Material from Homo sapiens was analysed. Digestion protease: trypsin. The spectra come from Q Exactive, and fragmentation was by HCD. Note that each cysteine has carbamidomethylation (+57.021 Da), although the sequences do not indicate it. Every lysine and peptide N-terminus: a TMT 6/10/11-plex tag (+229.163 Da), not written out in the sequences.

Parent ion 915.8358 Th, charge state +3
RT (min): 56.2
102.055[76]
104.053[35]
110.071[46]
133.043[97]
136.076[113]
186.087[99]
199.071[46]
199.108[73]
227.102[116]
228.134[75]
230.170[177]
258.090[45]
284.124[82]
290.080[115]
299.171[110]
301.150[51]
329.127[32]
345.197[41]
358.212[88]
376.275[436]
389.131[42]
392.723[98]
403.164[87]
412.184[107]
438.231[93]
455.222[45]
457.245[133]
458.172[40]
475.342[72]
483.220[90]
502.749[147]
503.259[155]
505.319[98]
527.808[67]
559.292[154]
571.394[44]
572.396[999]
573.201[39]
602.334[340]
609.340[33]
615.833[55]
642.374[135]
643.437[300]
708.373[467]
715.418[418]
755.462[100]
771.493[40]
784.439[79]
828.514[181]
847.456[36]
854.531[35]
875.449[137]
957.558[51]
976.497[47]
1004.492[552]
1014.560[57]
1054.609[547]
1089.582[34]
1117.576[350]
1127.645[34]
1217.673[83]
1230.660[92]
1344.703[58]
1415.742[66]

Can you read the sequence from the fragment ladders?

From precursor m/z 915.8358 and charge 3+, the neutral mass comes to 2744.486 Da.

The y series goes from the C-terminus, and its starting value is water plus a proton (19.018):
y1 376.275: +357.257 = K(+229.16)
y2 475.342: +99.067 = V
y3 572.396: +97.054 = P
y4 643.437: +71.041 = A
y5 771.493: +128.056 = Q
y6 828.514: +57.021 = G
y7 957.558: +129.044 = E
y8 1054.609: +97.051 = P
y9 1217.673: +163.064 = Y
Last y ion to MH+: 1527.82 = a gap of unknown composition

Reading the b ions from the N-terminus, with a proton (1.007) as the start:
b1 345.197: +344.190 = D with the terminal +229.16
b? 602.334: +257.137 = possibly R + T
b? 715.418: +113.084 = L/I
b? 875.449: +160.031 = C(+57.02)
b? 1004.492: +129.043 = E
b? 1117.576: +113.084 = L/I
b? 1230.660: +113.084 = L/I
b? 1344.703: +114.043 = N
b? 1415.742: +71.039 = A

From b 1415.742, y 1217.673 and the neutral mass: 113.09 = L/I

These steps get as far as D[gap 257.137]LCELLNALYPEGQAPVK, leaving the gaps open. L is written for L/I.

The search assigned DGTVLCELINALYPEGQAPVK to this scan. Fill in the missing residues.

- GTV: calculated 257.138, observed 257.137
Total: 2744.482 Da calculated, 2744.486 Da from the precursor.

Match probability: 99%
Peaks accounted for:
  376.275 y1 +K
  475.342 y2 +V
  572.396 y3 +P
  643.437 y4 +A
  771.493 y5 +Q
  828.514 y6 +G
  957.558 y7 +E
  1054.609 y8 +P
  527.808 y8 2+
  1217.673 y9 +Y
  609.340 y9 2+
  345.197 b1 +D
  602.334 b4 +GTV
  715.418 b5 +L
  875.449 b6 +C
  1004.492 b7 +E
  1117.576 b8 +L
  1230.660 b9 +I
  1344.703 b10 +N
  1415.742 b11 +A
  847.456 a6
  976.497 a7
  1089.582 a8
  186.087 int. NA
  199.108 int. PE-CO
  227.102 int. PE
  228.134 int. IN
  284.124 int. PEG
  290.080 int. CE
  299.171 int. INA
  403.164 int. LCE
  412.184 int. PEGQ
  483.220 int. PEGQA
  102.055 imm(E)
  133.043 imm(C(cam))
  136.076 imm(Y)
  230.170 whole tag